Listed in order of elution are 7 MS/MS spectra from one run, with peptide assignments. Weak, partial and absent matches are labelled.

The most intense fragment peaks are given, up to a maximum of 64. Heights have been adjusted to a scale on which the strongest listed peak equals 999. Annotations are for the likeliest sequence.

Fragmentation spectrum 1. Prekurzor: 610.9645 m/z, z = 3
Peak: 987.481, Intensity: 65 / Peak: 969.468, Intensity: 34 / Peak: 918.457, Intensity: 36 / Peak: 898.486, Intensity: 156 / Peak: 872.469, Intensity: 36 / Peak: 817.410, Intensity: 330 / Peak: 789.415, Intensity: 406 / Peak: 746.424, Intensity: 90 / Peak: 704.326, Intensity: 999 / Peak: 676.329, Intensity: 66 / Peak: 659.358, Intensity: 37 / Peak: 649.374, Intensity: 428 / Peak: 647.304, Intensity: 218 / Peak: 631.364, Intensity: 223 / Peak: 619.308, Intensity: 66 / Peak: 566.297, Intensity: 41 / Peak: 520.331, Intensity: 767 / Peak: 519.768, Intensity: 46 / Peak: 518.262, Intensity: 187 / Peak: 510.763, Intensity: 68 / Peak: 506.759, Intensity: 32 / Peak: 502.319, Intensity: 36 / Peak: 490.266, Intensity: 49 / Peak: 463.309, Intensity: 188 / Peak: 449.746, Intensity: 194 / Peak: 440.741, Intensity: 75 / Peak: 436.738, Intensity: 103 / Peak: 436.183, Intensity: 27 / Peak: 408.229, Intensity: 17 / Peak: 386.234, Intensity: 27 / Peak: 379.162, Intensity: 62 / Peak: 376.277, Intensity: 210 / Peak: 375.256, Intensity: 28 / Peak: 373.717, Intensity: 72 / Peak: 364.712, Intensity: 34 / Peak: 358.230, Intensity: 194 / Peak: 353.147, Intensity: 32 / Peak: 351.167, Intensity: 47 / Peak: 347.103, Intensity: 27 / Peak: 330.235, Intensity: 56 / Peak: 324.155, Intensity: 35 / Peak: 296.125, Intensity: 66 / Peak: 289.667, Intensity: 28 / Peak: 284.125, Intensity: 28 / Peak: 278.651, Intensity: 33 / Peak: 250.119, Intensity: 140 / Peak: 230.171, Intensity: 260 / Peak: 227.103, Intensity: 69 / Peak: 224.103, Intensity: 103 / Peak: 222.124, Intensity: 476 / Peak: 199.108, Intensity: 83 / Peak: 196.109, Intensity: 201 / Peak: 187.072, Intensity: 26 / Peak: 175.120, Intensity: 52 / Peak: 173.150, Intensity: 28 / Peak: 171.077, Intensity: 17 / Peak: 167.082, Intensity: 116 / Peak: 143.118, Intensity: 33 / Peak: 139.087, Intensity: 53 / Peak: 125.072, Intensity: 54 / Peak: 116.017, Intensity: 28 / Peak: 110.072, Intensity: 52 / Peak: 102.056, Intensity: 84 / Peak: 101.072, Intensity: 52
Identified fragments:
101.072,imm(Q)
102.056,imm(E)
187.072,internal EG
199.108,internal PE-CO
227.103,internal PE
230.171,whole tag
284.125,internal PEG
330.235,a1
347.103,internal C[Carbamidomethyl]EG
358.230,b1
364.712,y5-H2O^2+
373.717,y5^2+
376.277,y1
408.229,y6-H3PO4^2+
463.309,y2
490.266,a2
502.319,y3-H2O
518.262,b2
520.331,y3
619.308,a3
631.364,y4-H2O
647.304,b3
649.374,y4
676.329,a4
704.326,b4
746.424,y5
789.415,a5
817.410,b5
918.457,b6
987.481,b7-H3PO4
Potential peptides: {"[TMT6plex]-QC[Carbamidomethyl]EGITS[Phospho]PEGSK[TMT6plex]": "98%"}
Theoretical neutral mass: 1829.8636 Da | Bonds covered: 11 of 11 | Taxon: Mus musculus

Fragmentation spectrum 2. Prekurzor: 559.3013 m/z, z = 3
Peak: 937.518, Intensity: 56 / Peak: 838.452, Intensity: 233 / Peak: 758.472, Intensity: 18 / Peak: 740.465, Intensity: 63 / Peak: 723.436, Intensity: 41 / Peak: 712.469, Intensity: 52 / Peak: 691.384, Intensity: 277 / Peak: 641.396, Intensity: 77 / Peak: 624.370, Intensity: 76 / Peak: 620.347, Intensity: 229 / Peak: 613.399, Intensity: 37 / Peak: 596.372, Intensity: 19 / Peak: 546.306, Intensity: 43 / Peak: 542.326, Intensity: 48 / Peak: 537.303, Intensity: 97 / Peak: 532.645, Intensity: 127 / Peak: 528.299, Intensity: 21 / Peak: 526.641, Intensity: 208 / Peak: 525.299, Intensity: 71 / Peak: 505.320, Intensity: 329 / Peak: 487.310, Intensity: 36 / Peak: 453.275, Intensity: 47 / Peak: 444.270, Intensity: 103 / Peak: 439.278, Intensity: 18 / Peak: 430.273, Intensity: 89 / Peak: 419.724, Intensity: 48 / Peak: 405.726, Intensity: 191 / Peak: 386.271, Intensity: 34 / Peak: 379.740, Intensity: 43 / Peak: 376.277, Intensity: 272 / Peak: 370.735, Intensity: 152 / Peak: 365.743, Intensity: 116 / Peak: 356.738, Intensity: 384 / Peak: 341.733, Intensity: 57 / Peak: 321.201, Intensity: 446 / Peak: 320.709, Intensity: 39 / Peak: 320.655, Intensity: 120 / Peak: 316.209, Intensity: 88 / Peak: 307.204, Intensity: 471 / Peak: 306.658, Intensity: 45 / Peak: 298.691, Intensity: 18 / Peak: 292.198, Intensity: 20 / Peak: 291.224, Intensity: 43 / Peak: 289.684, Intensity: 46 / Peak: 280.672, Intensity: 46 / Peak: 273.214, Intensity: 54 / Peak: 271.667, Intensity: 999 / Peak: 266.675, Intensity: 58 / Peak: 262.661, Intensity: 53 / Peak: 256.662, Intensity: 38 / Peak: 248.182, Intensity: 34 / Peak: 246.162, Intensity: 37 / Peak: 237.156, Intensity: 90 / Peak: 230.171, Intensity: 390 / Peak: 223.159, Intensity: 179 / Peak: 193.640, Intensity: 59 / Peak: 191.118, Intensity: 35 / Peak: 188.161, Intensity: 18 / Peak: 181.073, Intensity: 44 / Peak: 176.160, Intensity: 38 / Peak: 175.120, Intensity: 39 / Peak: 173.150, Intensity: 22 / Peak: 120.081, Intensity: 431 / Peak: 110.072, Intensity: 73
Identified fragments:
120.081,imm(F)
193.640,b1^2+
230.171,whole tag
237.156,b2^2+
271.667,b3-H3PO4^2+
320.655,b3^2+
321.201,b4-H3PO4^2+
370.735,b5-H3PO4^2+
376.277,y1
386.271,b1
419.724,b5^2+
444.270,b6-H3PO4^2+
487.310,y2-H2O
505.320,y2
526.641,prec-H3PO4^3+
537.303,b8-H3PO4^2+
542.326,b3-H3PO4
620.347,y3
641.396,b4-H3PO4
691.384,y4
740.465,b5-H3PO4
838.452,prec^2+
937.518,y6
Potential peptides: {"[TMT6plex]-RSS[Phospho]VVFADEK[TMT6plex]": "95%"}
Theoretical neutral mass: 1674.8748 Da | Bonds covered: 9 of 9 | Taxon: Mus musculus

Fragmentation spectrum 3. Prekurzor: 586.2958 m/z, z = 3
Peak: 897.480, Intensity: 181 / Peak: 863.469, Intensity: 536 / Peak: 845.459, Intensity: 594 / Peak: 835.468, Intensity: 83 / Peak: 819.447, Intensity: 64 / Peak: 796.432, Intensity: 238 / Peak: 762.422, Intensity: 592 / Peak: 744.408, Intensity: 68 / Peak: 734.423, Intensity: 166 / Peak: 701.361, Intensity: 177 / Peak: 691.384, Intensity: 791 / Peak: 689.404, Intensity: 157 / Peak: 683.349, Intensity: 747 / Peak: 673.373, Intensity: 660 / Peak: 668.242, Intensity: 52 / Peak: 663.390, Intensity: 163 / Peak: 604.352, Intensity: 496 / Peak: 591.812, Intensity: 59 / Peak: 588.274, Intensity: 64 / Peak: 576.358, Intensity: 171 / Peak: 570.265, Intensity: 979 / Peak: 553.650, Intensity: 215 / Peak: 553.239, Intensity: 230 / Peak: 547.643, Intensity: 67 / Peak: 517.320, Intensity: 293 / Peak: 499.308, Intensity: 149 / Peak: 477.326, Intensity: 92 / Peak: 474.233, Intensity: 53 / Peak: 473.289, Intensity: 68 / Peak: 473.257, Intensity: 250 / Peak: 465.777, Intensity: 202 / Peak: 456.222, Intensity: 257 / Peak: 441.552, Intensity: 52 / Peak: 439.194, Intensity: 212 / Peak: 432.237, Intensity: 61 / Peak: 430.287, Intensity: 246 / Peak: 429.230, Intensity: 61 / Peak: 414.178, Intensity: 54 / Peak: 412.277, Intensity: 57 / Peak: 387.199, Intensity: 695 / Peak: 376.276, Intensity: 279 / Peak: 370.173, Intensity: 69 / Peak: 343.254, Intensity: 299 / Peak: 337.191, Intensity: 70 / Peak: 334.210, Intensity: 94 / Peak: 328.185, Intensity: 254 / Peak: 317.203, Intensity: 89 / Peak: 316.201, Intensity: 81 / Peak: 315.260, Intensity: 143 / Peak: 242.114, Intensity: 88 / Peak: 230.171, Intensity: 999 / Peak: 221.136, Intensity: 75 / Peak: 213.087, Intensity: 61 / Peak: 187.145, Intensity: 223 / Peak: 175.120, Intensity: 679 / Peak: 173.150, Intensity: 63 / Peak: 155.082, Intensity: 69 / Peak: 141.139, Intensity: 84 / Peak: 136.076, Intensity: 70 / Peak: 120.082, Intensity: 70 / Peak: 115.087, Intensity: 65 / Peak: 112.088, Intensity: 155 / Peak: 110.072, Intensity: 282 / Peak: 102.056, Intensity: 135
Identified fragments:
112.088,imm(R-NH3)
175.120,y1
213.087,internal PD
230.171,whole tag
315.260,a1
343.254,b1
370.173,y3-NH3
387.199,y3
412.277,b2-H2O
430.287,b2
439.194,y7-NH3^2+
456.222,y4-H3PO4
499.308,b3-H2O
517.320,b3
570.265,y5-H3PO4
576.358,a4
604.352,b4
663.390,a5
668.242,y5
673.373,b5-H2O
683.349,y6-H3PO4
691.384,b5
734.423,a6
744.408,b6-H2O
762.422,b6
796.432,y7-H3PO4
845.459,b7-H2O
863.469,b7
897.480,y8-H3PO4
Potential peptides: {"[TMT6plex]-LSSSSATLLNS[Phospho]PDR": "99%"}
Theoretical neutral mass: 1755.8607 Da | Bonds covered: 10 of 13 | Taxon: Mus musculus

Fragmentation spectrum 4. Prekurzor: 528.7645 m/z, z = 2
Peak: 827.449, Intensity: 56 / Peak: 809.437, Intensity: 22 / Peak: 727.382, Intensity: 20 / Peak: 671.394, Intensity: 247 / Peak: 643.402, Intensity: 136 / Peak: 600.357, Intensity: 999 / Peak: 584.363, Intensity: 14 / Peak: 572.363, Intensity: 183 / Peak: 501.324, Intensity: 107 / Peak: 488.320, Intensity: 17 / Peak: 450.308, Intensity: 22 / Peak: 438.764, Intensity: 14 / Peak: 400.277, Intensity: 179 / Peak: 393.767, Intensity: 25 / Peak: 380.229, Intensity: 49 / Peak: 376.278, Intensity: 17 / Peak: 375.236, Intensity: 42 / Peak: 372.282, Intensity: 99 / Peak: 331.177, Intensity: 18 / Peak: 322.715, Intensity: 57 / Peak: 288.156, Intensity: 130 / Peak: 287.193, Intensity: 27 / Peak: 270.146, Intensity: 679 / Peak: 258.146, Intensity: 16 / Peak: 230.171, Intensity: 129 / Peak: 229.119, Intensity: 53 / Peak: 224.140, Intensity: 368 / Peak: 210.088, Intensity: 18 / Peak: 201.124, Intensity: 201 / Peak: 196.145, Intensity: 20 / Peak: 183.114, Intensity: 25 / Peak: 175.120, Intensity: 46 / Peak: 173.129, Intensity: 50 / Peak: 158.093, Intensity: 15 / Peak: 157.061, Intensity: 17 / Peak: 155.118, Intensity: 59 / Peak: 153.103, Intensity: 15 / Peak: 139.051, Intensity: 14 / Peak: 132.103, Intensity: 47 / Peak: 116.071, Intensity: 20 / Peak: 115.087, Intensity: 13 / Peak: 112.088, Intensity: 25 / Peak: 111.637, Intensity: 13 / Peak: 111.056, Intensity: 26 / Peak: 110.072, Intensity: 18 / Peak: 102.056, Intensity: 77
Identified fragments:
102.056,imm(E)
132.103,y1
201.124,y2-H3PO4
230.171,whole tag
287.193,b1
288.156,y3-H3PO4
372.282,a2
400.277,b2
501.324,a3
572.363,a4
600.357,b4
643.402,a5
671.394,b5
827.449,b7-H3PO4
Potential peptides: {"[TMT6plex]-GLEAASS[Phospho]L": "80%", "[TMT6plex]-GLEAAS[Phospho]SL": "15%"}
The peaks do not settle the modification site.
Taxon: Mus musculus

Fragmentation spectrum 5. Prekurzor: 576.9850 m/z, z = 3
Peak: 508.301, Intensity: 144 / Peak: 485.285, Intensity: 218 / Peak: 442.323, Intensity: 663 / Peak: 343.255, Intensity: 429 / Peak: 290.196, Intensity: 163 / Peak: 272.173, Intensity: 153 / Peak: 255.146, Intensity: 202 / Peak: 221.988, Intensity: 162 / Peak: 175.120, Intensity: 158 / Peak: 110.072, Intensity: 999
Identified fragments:
110.072,imm(H)
175.120,y1
255.146,y2-NH3
272.173,y2
290.196,b3^2+
343.255,b1
442.323,b2
485.285,y4
Potential peptides: {"[TMT6plex]-LVHT[Phospho]GSLNINVPR": "55%", "[TMT6plex]-LVHTGS[Phospho]LNINVPR": "45%"}
The peaks do not settle the modification site.
Taxon: Mus musculus

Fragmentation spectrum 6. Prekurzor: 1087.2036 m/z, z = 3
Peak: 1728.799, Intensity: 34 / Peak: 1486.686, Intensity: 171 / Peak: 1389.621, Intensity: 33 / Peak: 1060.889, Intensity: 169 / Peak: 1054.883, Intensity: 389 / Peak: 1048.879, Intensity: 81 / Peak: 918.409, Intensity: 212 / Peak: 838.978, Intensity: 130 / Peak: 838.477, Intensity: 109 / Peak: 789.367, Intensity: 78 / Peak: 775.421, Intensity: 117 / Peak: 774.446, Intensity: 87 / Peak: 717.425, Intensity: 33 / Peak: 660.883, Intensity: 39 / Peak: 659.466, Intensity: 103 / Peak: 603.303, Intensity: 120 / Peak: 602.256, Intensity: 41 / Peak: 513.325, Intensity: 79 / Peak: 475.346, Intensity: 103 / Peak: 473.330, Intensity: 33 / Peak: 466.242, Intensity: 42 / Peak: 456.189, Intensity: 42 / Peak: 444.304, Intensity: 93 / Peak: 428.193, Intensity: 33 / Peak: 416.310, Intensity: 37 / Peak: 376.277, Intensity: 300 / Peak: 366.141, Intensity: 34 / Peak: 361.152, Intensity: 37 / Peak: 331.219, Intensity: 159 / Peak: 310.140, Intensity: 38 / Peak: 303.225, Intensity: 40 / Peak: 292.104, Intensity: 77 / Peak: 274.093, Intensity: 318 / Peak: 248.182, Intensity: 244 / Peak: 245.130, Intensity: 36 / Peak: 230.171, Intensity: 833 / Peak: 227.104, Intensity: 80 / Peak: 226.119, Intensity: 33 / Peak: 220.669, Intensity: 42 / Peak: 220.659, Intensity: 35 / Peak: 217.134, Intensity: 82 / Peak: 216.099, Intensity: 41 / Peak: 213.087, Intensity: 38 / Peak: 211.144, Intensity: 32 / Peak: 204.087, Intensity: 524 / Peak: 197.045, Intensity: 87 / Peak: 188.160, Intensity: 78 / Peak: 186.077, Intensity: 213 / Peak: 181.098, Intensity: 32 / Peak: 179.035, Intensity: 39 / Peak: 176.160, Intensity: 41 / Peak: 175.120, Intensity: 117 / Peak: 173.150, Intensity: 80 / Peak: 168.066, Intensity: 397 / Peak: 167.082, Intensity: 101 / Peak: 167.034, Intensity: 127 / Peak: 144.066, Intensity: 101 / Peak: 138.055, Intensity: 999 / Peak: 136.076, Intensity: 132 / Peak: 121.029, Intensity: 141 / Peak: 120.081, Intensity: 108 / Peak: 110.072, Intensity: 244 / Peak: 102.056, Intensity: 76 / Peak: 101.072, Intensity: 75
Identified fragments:
101.072,imm(Q)
102.056,imm(E)
110.072,imm(H)
120.081,imm(F)
175.120,y1
230.171,whole tag
303.225,a1
331.219,b1
416.310,a2
444.304,b2
466.242,y4
513.325,b3-H3PO4
603.303,y5
660.883,b8-H3PO4^2+
717.425,b9-H3PO4^2+
774.446,b10-H3PO4^2+
775.421,b5-H3PO4
789.367,y7
838.477,b11-H3PO4^2+
838.978,b11-H3PO4^2+ isotope
918.409,y8
1486.686,y14
1728.799,y16
Potential peptides: {"[TMT6plex]-TLS[Phospho]FDTSK[TMT6plex]LNQPGSIVDEGEHSFGR": "95%"}
Theoretical neutral mass: 3258.5964 Da | Bonds covered: 9 of 24 | Taxon: Mus musculus

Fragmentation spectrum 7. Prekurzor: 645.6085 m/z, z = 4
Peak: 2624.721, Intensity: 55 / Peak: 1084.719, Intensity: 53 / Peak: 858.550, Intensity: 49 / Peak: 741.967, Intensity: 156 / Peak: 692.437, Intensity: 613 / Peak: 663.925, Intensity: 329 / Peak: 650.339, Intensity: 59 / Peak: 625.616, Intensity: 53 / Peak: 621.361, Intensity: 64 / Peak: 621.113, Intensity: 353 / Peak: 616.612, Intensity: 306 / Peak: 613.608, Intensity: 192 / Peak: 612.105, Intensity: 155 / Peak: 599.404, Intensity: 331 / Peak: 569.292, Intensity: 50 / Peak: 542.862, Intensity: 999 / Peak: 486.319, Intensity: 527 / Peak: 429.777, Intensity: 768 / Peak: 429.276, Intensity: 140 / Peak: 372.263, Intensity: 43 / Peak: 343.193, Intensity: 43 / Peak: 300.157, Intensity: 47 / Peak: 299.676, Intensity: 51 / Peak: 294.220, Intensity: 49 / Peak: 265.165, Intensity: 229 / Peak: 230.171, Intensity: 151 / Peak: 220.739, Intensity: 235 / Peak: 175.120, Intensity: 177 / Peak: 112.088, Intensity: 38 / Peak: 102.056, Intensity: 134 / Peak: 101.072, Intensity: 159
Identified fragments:
101.072,imm(Q)
102.056,imm(E)
112.088,imm(R-NH3)
175.120,y1
230.171,whole tag
265.165,y4^2+
294.220,b1^2+
299.676,y5-H3PO4^2+
300.157,internal LEG
343.193,y6-H3PO4^2+
372.263,b3^2+
429.777,b4^2+
486.319,b5^2+
542.862,b6^2+
599.404,b7^2+
621.113,prec-H3PO4^4+
621.361,prec-H3PO4^4+ isotope
663.925,b8^2+
692.437,b9^2+
741.967,b10^2+
858.550,b4
1084.719,b6
Potential peptides: {"[TMT6plex]-K[TMT6plex]GVDLLLEGVQGESS[Phospho]PTRR": "90%", "[TMT6plex]-K[TMT6plex]GVDLLLEGVQGES[Phospho]SPTRR": "5%"}
The peaks do not settle the modification site.
Theoretical neutral mass: 2578.3886 Da | Bonds covered: 11 of 18 | Taxon: Mus musculus

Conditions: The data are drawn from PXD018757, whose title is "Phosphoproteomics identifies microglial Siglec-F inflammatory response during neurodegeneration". Sample source (organism): Mus musculus. Sample conditions: method: TMT labelled, phosphopeptide enrichment, LC-MS/MS. Proteins were digested with trypsin. Fragment ions were generated by HCD.